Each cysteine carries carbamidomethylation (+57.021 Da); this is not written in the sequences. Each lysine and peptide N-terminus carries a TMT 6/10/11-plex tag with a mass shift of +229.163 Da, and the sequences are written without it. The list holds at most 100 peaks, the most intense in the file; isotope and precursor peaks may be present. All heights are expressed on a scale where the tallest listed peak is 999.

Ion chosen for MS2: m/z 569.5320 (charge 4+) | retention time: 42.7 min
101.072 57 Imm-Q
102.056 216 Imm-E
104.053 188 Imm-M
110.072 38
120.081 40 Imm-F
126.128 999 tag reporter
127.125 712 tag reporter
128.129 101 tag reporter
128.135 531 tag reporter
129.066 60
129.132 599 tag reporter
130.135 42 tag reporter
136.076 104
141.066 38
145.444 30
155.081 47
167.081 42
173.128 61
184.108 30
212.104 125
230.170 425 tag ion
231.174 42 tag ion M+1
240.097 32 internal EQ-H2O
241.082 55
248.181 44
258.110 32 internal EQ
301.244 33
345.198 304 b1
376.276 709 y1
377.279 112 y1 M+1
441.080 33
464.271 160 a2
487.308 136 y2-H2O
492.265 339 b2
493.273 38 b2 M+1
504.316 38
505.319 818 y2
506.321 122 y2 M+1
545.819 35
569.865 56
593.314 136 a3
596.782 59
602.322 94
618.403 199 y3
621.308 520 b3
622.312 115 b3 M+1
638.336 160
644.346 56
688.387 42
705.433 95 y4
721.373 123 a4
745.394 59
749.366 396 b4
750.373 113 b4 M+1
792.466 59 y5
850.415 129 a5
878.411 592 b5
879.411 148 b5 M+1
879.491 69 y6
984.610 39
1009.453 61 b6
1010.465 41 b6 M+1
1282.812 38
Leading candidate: DFEQEMGTAASSSSLEK
Certainty: confident, 99%
Modified residues: only the fixed ones
Chemical formula: C90[13C]8H157N21[15N]2O36S
Monoisotopic mass: 2274.1091 Da
Precursor error: -4.5 ppm
Share of listed intensity explained: 87%
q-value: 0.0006
Termini: one end was not made by the enzyme

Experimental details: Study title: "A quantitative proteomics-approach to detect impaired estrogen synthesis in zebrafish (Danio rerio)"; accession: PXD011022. Organism: Danio rerio. The digestion used trypsin. Acquisition was done on Q Exactive.